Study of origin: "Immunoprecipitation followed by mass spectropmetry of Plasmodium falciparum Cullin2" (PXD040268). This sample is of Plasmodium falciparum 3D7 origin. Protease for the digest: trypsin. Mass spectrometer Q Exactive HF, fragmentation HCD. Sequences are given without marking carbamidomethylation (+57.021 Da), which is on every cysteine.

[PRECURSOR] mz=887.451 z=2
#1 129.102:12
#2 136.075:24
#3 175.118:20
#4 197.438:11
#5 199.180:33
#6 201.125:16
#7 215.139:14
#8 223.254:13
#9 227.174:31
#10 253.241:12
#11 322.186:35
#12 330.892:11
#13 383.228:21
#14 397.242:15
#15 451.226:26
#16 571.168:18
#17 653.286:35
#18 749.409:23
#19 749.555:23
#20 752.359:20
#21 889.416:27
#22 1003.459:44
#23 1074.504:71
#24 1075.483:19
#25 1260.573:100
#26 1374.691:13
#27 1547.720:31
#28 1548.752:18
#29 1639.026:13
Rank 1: ILSTVWANHVSDEFR (99%)
Elemental formula: C80H120N22O24
Theoretical neutral mass: 1772.8846 Da
Neutral mass: 1772.887 Da
Peak labels:
ion	m/z
y1	175.118
a2	199.180
b2	227.174
y2	322.186
b4-H2O	397.242
y3	451.226
y5	653.286
y6	752.359
y7	889.416
y8	1003.459
y9	1074.504
y10	1260.573
y13	1547.720